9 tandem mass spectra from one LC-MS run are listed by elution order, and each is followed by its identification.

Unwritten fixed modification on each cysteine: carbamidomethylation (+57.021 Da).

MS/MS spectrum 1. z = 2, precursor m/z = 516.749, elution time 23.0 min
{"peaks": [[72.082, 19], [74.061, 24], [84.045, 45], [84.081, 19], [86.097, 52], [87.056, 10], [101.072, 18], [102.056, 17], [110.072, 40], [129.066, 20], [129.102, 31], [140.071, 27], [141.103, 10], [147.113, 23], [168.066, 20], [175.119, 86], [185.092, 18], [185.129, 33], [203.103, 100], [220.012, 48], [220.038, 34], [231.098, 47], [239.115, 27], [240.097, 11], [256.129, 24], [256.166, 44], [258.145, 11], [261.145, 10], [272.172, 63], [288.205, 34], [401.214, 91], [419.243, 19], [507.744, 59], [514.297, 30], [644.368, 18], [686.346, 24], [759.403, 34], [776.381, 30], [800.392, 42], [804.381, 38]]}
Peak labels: 175.12 y1, 288.21 y2, 419.24 y3, 776.38 y6, 239.12 b2-18, 240.10 b2-17, 101.07 a1, 507.74 parent-18(2+), 84.05 immonium E-18, 86.10 immonium L/I, 87.06 immonium N, 102.06 immonium E
Top candidate: QQNNEMLR
Estimated confidence: 0.99
PTMs: none; Source protein: Alpha-actinin, sarcomeric (Actn, P18091); Neutral mass: 1031.483 Da

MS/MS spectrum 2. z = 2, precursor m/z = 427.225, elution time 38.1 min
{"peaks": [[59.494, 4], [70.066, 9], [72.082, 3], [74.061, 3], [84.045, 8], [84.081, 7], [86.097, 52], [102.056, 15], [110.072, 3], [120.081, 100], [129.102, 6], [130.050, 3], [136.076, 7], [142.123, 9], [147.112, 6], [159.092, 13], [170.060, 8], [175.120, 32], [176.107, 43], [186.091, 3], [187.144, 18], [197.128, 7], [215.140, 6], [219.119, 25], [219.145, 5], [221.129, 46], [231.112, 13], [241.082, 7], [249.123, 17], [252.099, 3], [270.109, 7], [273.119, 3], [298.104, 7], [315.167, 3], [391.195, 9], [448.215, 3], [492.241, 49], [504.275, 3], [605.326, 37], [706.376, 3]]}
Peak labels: 175.12 y1, 391.20 y3, 492.24 y4, 605.33 y5, 706.38 y6, 249.12 b2, 273.12 y2-17, 231.11 b2-18, 221.13 a2, 187.14 int TI-28, 197.13 int TI-18, 215.14 int TI, 74.06 immonium T, 86.10 immonium L/I, 120.08 immonium F
Top candidate: FTITTDR
Estimated confidence: 0.99
PTMs: none; Neutral mass: 852.435 Da

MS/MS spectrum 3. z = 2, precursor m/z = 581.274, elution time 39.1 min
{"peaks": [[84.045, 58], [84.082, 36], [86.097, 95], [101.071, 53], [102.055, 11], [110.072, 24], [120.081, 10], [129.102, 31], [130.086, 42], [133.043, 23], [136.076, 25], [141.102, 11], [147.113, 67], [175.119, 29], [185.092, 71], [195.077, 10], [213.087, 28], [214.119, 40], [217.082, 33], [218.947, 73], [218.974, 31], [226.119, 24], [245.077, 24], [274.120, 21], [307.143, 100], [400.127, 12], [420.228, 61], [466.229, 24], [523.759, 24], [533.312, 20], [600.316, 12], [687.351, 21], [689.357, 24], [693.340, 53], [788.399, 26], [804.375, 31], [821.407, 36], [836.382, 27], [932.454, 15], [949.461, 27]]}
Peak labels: 147.11 y1, 307.14 y2, 420.23 y3, 533.31 y4, 693.34 y5, 821.41 y6, 949.46 y7, 523.76 y8(2+), 213.09 b2, 129.10 y1-18, 130.09 y1-17, 804.38 y6-17, 195.08 b2-18, 185.09 a2, 226.12 int PQ, 274.12 int CI, 84.05 immonium Q-17, 84.08 immonium K-17, 86.10 immonium L/I, 101.07 immonium Q, 133.04 immonium C(cam)
Top candidate: DPQQCILCK
Estimated confidence: 0.99
PTMs: only the fixed ones; Source protein: GEO10172p1 (mRpS18C, Q9VA81); Neutral mass: 1160.533 Da

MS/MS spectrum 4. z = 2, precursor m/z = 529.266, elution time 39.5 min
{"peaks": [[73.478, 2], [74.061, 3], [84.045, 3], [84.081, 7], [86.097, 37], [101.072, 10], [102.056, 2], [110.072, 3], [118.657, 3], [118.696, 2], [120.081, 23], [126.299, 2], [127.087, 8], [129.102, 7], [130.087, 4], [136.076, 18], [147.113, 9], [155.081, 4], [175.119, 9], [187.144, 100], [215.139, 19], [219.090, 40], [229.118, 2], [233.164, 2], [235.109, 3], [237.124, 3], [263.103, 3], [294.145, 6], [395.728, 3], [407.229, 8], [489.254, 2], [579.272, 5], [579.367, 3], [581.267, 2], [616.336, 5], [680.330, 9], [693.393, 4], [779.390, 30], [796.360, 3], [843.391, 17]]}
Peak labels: 147.11 y1, 294.15 y2, 407.23 y3, 579.27 y5, 680.33 y6, 843.39 y7, 215.14 b2, 129.10 y1-18, 130.09 y1-17, 779.39 y7-64, 74.06 a1, 187.14 a2, 229.12 int DL, 84.08 immonium K-17, 86.10 immonium L/I, 136.08 immonium Y
Top candidate: TIYTGDLM(ox)K
Estimated confidence: 0.99
PTMs: oxidation on M8; Source protein: Hulk, isoform F (hlk, E1JGY6); Neutral mass: 1056.517 Da

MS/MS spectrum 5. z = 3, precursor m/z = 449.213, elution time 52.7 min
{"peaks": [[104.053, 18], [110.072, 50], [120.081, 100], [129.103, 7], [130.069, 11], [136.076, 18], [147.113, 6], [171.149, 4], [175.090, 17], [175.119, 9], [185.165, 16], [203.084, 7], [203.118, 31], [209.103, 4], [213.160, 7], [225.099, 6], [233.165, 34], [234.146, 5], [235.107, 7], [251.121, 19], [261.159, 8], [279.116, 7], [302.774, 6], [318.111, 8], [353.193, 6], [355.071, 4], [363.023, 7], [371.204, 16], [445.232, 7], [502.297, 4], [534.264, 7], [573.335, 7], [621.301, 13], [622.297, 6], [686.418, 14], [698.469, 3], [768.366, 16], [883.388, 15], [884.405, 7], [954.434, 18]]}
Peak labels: 147.11 y1, 234.15 y2, 371.20 y3, 534.26 y4, 621.30 y5, 768.37 y6, 883.39 y7, 954.43 y8, 261.16 b2, 129.10 y1-18, 353.19 y3-18, 445.23 b4-18, 233.17 a2, 175.09 int MA-28, 203.08 int MA, 225.10 int HS, 235.11 int FS, 251.12 int FM-28, 279.12 int FM, 318.11 int MAD, 104.05 immonium M, 110.07 immonium H, 120.08 immonium F, 136.08 immonium Y
Top candidate: LFMADFSYHSK
Estimated confidence: 0.99
PTMs: none; Source protein: Fasciclin-1 (Fas1, P10674); Neutral mass: 1344.617 Da

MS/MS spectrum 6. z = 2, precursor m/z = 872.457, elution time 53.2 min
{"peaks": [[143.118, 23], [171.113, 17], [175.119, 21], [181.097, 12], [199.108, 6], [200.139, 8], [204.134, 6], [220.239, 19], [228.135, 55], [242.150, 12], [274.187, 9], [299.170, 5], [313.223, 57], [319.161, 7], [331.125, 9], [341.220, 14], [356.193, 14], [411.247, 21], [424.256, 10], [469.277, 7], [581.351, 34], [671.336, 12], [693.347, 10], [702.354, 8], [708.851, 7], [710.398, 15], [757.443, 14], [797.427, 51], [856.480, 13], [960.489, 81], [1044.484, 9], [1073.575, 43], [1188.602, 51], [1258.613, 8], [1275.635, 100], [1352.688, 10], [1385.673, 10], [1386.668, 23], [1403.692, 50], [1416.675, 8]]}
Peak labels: 175.12 y1, 274.19 y2, 411.25 y3, 581.35 y5, 710.40 y6, 797.43 y7, 960.49 y8, 1073.58 y9, 1188.60 y10, 1275.64 y11, 1403.69 y12, 702.35 y12(2+), 171.11 b2, 228.14 b3, 341.22 b4, 469.28 b5, 671.34 b7, 1258.61 y11-17, 1385.67 y12-18, 1386.67 y12-17, 693.35 y12-18(2+), 143.12 a2, 200.14 a3, 313.22 a4, 242.15 int IQ, 299.17 int GIQ, 331.13 int QSD, 356.19 int GGIQ
Top candidate: LGGIQSDIYSEGLHVR
Estimated confidence: 0.99
PTMs: none; Source protein: Prohibitin (Phb2, A8DYI6); Neutral mass: 1742.899 Da

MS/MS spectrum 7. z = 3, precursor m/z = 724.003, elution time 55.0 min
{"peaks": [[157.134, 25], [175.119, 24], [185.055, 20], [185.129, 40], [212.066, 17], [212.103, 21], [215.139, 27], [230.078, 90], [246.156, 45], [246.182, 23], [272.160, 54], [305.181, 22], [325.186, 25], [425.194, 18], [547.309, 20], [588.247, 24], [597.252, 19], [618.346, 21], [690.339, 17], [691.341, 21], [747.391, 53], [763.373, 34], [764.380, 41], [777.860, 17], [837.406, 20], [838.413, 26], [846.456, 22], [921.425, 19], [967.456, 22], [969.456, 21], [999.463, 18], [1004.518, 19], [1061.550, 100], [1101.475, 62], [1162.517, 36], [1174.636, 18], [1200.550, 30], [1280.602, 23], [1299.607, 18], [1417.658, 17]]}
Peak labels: 305.18 y3, 547.31 y5, 618.35 y6, 747.39 y7, 846.46 y8, 1280.60 y12, 1417.66 y13, 777.86 y14(2+), 921.43 y16(2+), 230.08 b2, 597.25 b10(2+), 212.07 b2-18, 588.25 b10-18(2+), 425.19 int TWH
Top candidate: DNVTWHHSESMVEAIESAK
Estimated confidence: 0.99
PTMs: none; Source protein: Fat body protein 2 (Fbp2, P54398); Neutral mass: 2168.987 Da

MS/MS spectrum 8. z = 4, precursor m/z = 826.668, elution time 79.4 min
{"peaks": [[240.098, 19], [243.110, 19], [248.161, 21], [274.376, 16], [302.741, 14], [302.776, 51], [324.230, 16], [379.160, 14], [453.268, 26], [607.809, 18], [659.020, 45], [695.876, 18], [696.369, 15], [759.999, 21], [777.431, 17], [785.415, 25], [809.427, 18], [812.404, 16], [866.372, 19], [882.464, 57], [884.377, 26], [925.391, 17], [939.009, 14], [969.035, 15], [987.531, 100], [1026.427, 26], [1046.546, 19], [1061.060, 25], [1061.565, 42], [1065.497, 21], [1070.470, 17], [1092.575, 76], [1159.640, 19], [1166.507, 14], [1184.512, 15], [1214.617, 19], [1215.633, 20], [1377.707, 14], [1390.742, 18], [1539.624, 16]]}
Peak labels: 248.16 y2, 785.42 y7, 1092.58 y10, 1390.74 y13, 695.88 y13(2+), 882.46 y16(2+), 939.01 y17(2+), 987.53 y18(2+), 1061.06 y19(2+), 884.38 b8, 1070.47 b9, 240.10 b2-18, 866.37 b8-18, 1166.51 b10-17, 243.11 int QN, 324.23 int PLL, 453.27 int PLLE, 1061.57 y19(2+)+i
Top candidate: EQNPQADTWIFPLLEMGQIGIHHDSVVTK
Estimated confidence: 0.90
PTMs: none; Source protein: CDP-diacylglycerol--glycerol-3-phosphate 3-phosphatidyltransferase (PGS1, Q8SYL0); Neutral mass: 3302.643 Da

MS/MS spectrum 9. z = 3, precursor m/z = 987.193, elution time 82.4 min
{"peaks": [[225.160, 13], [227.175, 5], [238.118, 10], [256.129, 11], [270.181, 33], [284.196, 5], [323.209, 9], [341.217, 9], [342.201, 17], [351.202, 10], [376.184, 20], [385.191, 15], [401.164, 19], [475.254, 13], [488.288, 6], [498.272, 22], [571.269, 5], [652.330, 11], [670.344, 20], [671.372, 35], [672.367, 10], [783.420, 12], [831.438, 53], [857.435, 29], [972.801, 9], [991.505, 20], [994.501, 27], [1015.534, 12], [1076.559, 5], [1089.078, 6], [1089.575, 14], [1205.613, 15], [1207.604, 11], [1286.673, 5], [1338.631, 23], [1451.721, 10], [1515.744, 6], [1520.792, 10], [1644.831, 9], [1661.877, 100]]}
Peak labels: 376.18 y3, 475.25 y4, 671.37 y6, 857.44 y8, 994.50 y9, 1207.60 y11, 1338.63 y12, 1451.72 y13, 1661.88 y15, 831.44 y15(2+), 1015.53 y19(2+), 1089.08 y20(2+), 270.18 b3, 670.34 b7, 783.42 b8, 1644.83 y15-17, 652.33 b7-18, 227.18 int LL, 238.12 int GPT-18, 256.13 int GPT, 284.20 int GLL, 342.20 int LLD, 401.16 int LDGD, 1089.58 y20(2+)+i
Top candidate: VGLLDGDIFGPTIPLLMNVHGEPVVNDK
Estimated confidence: 0.90
PTMs: none; Source protein: Iron-sulfur cluster transfer protein Nubpl (Nubpl, Q9V9M8); Neutral mass: 2958.557 Da

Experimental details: Sample organism: Drosophila melanogaster. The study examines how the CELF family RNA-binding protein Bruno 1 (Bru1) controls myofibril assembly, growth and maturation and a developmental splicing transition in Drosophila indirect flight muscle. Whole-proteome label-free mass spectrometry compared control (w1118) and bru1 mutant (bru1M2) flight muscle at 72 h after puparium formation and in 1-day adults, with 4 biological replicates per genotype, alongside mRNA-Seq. Sample conditions: material: flight muscle. Digestion: trypsin. Tandem mass spectra were obtained on Q Exactive HF by means of HCD fragmentation.